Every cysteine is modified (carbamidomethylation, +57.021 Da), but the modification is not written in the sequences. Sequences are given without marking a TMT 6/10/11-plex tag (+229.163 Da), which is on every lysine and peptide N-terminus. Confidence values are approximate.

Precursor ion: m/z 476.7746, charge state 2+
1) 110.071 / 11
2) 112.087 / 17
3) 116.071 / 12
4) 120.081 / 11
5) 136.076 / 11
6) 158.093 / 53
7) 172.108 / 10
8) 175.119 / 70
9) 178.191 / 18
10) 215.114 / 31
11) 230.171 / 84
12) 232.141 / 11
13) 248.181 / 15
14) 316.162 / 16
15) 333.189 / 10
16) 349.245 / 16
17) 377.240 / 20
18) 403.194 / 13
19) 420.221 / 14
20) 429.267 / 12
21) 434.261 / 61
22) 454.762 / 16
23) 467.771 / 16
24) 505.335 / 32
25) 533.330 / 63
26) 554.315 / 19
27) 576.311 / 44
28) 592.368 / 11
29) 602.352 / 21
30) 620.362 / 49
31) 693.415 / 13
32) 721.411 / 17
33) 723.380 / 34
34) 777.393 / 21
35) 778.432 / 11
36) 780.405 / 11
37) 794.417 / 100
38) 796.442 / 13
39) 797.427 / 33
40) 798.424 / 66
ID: FGVSTGR
Probability: 99%
Alternatives: nothing close
Mods: only the fixed ones
Formula: C39[13C]4H70N11[15N]O12
Monoisotopic mass: 951.5341 Da
Matched intensity: 64%
Bond coverage: 6 of 6
Measured neutral mass: 951.535 Da
Stretches of unproven order: none
What each peak is: immonium R-17 at 112.087, immonium F at 120.081, y(1)-17 at 158.093, y(1) at 175.119, y(2)-17 at 215.114, intact tag at 230.171, y(2) at 232.141, y(3)-17 at 316.162, y(3) at 333.189, a(1) at 349.245, b(1) at 377.240, y(4)-17 at 403.194, y(4) at 420.221, b(2) at 434.261, precursor-18(2+) at 467.771, a(3) at 505.335, b(3) at 533.330, y(6) at 576.311, a(4) at 592.368, b(4)-18 at 602.352, b(4) at 620.362, a(5) at 693.415, b(5) at 721.411, b(6) at 778.432

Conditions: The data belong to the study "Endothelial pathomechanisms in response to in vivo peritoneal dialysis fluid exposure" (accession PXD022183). organism=Homo sapiens. The digest was prepared with trypsin. Instrument: Q Exactive; fragmentation: HCD.